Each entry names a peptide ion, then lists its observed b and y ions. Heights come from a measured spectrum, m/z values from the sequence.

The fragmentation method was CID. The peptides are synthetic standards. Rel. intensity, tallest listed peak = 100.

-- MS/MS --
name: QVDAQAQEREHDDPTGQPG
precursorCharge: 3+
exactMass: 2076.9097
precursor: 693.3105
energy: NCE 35
MZ  Abundance  annotation
228.134  1  b2
301.151  1  y3
343.161  1  b3
358.172  1  y4
414.198  1  b4
459.220  1  y5
462.196  1  y9++
513.752  1  b9++
542.257  1  b5
556.273  2  y6
578.273  1  b10++
604.768  1  y11++
613.294  1  b6
646.803  1  b11++
671.299  1  y7
704.316  1  b12++
733.319  1  y13++
761.829  2  b13++
768.837  1  y14++
786.326  1  y8
832.867  1  y15++
860.880  1  b15++
868.385  1  y16++
870.395  1  b8
889.390  2  b16++
923.385  1  y9
925.899  8  y17++
953.420  100  b17++
975.433  1  y18++
1026.496  1  b9
1052.428  1  y10
1155.539  1  b10
1208.529  1  y11
1292.598  1  b11
1407.625  1  b12
1522.652  1  b13

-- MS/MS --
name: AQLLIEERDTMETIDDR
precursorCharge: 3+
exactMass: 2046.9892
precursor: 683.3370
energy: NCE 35
MZ  Abundance  annotation
200.103  6  b2
203.090  1  y3++
290.146  8  y2
310.156  1  y5++
313.187  15  b3
405.173  12  y3
426.271  11  b4
440.197  3  y7++
490.721  3  y8++
518.257  16  y4
534.788  6  b9++
539.355  27  b5
548.235  5  y9++
585.312  20  b10++
619.305  27  y5
626.285  14  y10++
650.832  61  b11++
668.398  14  b6
690.807  3  y11++
748.347  21  y6
755.328  28  y12++
765.877  11  b13++
797.440  4  b7
811.870  53  y13++
822.419  7  b14++
868.412  49  y14++
879.388  6  y7
879.933  13  b15++
924.954  100  y15++
937.446  5  b16++
953.541  1  b8
980.435  2  y8
1068.568  2  b9
1095.462  2  y9
1169.616  3  b10
1251.563  1  y10
1300.657  3  b11

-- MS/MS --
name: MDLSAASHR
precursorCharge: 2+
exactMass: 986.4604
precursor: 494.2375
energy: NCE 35
MZ  Abundance  annotation
175.119  6  y1
235.627  1  y4++
247.075  34  b2
271.146  4  y5++
312.178  9  y2
314.662  8  y6++
360.159  20  b3
371.204  82  y7++
399.210  37  y3
407.182  1  b8++
428.717  33  y8++
447.191  10  b4
470.247  64  y4
518.228  4  b5
541.284  64  y5
589.265  4  b6
628.316  100  y6
676.297  1  b7
741.400  36  y7
813.356  5  b8
856.427  17  y8

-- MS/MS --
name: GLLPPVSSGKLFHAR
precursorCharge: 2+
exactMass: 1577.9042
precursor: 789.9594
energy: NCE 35
MZ  Abundance  annotation
246.156  1  y2
284.197  1  b3
381.250  2  b4
383.215  2  y3
458.262  2  y8++
478.302  1  b5
501.778  2  y9++
525.321  1  b11++
530.283  4  y4
551.312  1  y10++
577.371  4  b6
599.838  7  y11++
643.367  7  y5
648.365  100  y12++
664.403  5  b7
667.385  5  b13++
704.907  9  y13++
751.435  5  b8
761.449  9  y14++
771.462  7  y6
808.456  1  b9
828.484  5  y7
915.516  4  y8
936.551  2  b10
1002.548  7  y9
1049.635  2  b11
1101.616  2  y10
1196.704  2  b12
1198.669  8  y11
1295.722  10  y12
1333.763  3  b13
1404.800  3  b14
1408.806  1  y13

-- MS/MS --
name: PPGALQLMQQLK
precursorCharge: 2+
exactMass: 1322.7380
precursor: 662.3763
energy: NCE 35
MZ  Abundance  annotation
195.113  1  b2
252.134  2  b3
260.197  8  y2
323.171  5  b4
388.255  7  y3
436.255  10  b5
444.752  1  y7++
501.294  4  y8++
516.314  8  y4
536.813  1  y9++
564.314  12  b6
565.324  3  y10++
613.850  100  y11++
647.354  15  y5
677.398  23  b7
760.439  20  y6
808.439  25  b8
888.497  15  y7
936.497  16  b9
1001.581  11  y8
1064.556  24  b10
1072.618  3  y9
1129.640  11  y10
1177.640  17  b11
1226.693  9  y11

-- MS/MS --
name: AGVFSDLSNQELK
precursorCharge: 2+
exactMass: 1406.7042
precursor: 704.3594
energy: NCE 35
MZ  Abundance  annotation
228.134  9  b3
260.197  9  y2
375.203  11  b4
389.239  12  y3
416.232  1  y7++
462.235  18  b5
473.746  1  y8++
517.262  15  y9++
517.298  15  y4
577.262  17  b6
590.796  60  y10++
631.341  51  y5
640.330  15  y11++
668.841  2  y12++
690.346  41  b7
718.373  100  y6
777.378  17  b8
831.457  44  y7
891.421  6  b9
946.484  53  y8
1019.479  14  b10
1033.516  85  y9
1148.522  15  b11
1180.584  33  y10
1261.606  25  b12
1279.653  1  y11

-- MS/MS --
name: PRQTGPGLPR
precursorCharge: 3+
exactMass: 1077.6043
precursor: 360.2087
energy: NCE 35
MZ  Abundance  annotation
127.584  1  b2++
136.589  1  y2++
175.119  1  y1
191.614  1  b3++
193.132  1  y3++
221.642  1  y4++
242.137  3  b4++
254.161  3  b2
270.648  100  b5++
272.172  18  y2
298.679  5  y6++
319.174  7  b6++
347.685  6  b7++
349.203  2  y7++
382.220  4  b3
385.256  6  y3
404.227  7  b8++
413.233  1  y8++
442.277  27  y4
452.754  1  b9++
483.267  5  b4
491.283  4  y9++
539.330  27  y5
540.289  40  b5
596.352  3  y6
694.363  2  b7
697.399  1  y7
807.447  1  b8
825.458  1  y8

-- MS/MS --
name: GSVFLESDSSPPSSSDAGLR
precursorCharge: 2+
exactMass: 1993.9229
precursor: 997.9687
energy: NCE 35
MZ  Abundance  annotation
288.203  1  y2
345.224  3  y3
391.198  1  b4
416.262  6  y4
493.749  1  y10++
504.282  3  b5
531.289  4  y5
537.265  1  y11++
580.781  1  y12++
618.321  9  y6
633.324  5  b6
638.294  1  y13++
705.353  9  y7
720.356  4  b7
746.332  2  y15++
792.385  4  y8
802.874  3  y16++
835.383  11  b8
876.408  8  y17++
889.437  11  y9
922.415  10  b9
925.942  3  y18++
969.458  5  y19++
986.490  100  y10
1009.447  11  b10
1073.522  24  y11
1106.500  2  b11
1160.554  16  y12
1203.553  1  b12
1275.581  10  y13
1290.585  9  b13
1362.613  19  y14
1377.617  4  b14
1464.649  1  b15
1491.656  9  y15
1579.676  2  b16
1604.740  2  y16
1650.713  2  b17
1707.734  1  b18
1751.808  3  y17
1820.818  3  b19
1850.877  1  y18

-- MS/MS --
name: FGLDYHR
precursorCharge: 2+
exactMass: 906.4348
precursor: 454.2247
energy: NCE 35
MZ  Abundance  annotation
175.119  14  y1
205.097  26  b2
295.638  3  y4++
312.178  24  y2
318.181  10  b3
352.180  76  y5++
367.169  1  b6++
380.690  83  y6++
433.208  34  b4
475.241  64  y3
590.268  100  y4
596.271  4  b5
703.352  41  y5
733.330  19  b6
760.374  37  y6

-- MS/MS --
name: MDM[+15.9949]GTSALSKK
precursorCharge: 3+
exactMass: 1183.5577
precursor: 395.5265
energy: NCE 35
MZ  Abundance  annotation
138.108  1  y2++
147.113  2  y1
181.624  1  y3++
238.166  4  y4++
247.075  4  b2
273.684  5  y5++
275.208  1  y2
317.200  6  y6++
362.240  12  y3
451.132  1  b4
469.752  31  y9++
475.324  12  y4
519.733  3  b10++
527.266  100  y10++
546.361  3  y5
552.179  2  b5
633.393  2  y6
639.211  2  b6
710.248  3  b7
734.441  1  y7
791.462  1  y8
823.332  1  b8
910.365  1  b9

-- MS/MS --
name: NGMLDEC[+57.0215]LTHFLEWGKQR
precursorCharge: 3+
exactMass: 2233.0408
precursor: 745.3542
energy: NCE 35
MZ  Abundance  annotation
216.140  1  y3++
303.112  14  b3
303.178  14  y2
337.690  3  y5++
402.212  1  y6++
416.196  4  b4
431.272  2  y3
488.294  4  y4
531.223  2  b5
532.288  4  y8++
586.247  2  b10++
600.817  4  y9++
651.341  8  y10++
659.781  4  b11++
660.266  5  b6
674.373  7  y5
707.883  27  y11++
716.323  7  b12++
780.845  4  b13++
787.898  9  y12++
803.416  6  y6
820.296  1  b7
852.420  24  y13++
873.884  2  b14++
902.395  4  b15++
909.933  77  y14++
916.500  4  y7
933.380  2  b8
966.475  100  y15++
1030.472  3  b17++
1031.995  14  y16++
1034.428  1  b9
1060.506  7  y17++
1063.568  1  y8
1171.487  1  b10
1200.627  2  y9
1318.555  1  b11
1414.759  1  y11
1431.640  1  b12
1560.682  1  b13

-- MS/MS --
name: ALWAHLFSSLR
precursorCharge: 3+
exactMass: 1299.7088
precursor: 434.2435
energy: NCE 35
MZ  Abundance  annotation
144.605  1  y2++
175.119  10  y1
185.128  30  b2
188.121  1  y3++
231.637  1  y4++
288.203  9  y2
290.156  1  b5++
305.171  6  y5++
371.208  7  b3
375.235  4  y3
420.232  17  b7++
430.243  1  y7++
442.245  1  b4
462.267  9  y4
465.761  24  y8++
507.264  2  b9++
558.801  100  y9++
563.806  2  b10++
579.304  2  b5
609.336  10  y5
615.343  7  y10++
692.388  1  b6
722.420  4  y6
839.456  1  b7
859.478  1  y7

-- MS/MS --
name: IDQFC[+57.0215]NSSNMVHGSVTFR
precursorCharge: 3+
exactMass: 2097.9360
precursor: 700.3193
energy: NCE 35
MZ  Abundance  annotation
212.121  1  y3++
229.118  3  b2
322.187  1  y2
357.177  15  b3
402.212  9  y7++
423.235  4  y3
451.746  6  y8++
504.245  11  b4
517.266  8  y9++
522.303  3  y4
574.287  8  y10++
609.336  15  y5
617.803  42  y11++
661.320  29  y12++
664.276  10  b5
666.357  26  y6
718.341  25  y13++
745.811  1  b13++
778.319  3  b6
798.356  100  y14++
803.416  9  y7
865.351  3  b7
871.891  98  y15++
902.484  5  y8
935.920  17  y16++
952.383  3  b8
962.919  2  b17++
993.433  25  y17++
1033.525  3  y9
1066.426  2  b9
1147.568  27  y10
1197.466  1  b10
1234.600  1  y11
1296.535  1  b11
1321.632  1  y12